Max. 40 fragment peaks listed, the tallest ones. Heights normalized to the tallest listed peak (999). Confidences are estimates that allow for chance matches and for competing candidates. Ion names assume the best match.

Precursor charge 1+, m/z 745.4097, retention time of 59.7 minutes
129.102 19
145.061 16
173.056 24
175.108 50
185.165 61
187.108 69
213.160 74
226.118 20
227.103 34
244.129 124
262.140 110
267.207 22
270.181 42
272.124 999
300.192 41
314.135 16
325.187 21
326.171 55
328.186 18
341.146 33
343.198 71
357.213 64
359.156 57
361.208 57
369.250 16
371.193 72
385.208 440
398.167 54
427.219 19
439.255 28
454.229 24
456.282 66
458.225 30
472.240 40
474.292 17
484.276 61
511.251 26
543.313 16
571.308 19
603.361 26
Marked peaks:
175.11	y(2) +GV
262.14	y(3) +S
361.21	y(4) +V
474.29	y(5) +I
173.06	b(2) +DG
272.12	b(3) +V
385.21	b(4) +I
484.28	b(5) +V
571.31	b(6) +S
343.20	y(4)-H2O
456.28	y(5)-H2O
145.06	a(2)
244.13	a(3)
357.21	a(4)
543.31	a(6)
185.17	int(VI-CO)
187.11	int(VS)
213.16	int(VI)
270.18	int(GVI)
300.19	int(IVS)
369.25	int(GVIV)
Peptide: DGVIVSGV
Conf.: very strong, 98%
Modified residues: none
Molecular formula: C32H56N8O12
Share of listed intensity explained: 80%
Bonds covered: 5 of 7
Source protein: Sorting nexin-6 (SNX6, Q9UNH7)
Species: Homo sapiens
Precursor neutral mass: 744.402 Da
Order taken from the database: D1-G2, G7-V8

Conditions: Source species: Homo sapiens. Sample conditions: extract: HLA-I bound peptides (immunoprecipitation). Protease treatment was omitted before the peptides were measured. Measured on Orbitrap Fusion Lumos (HCD).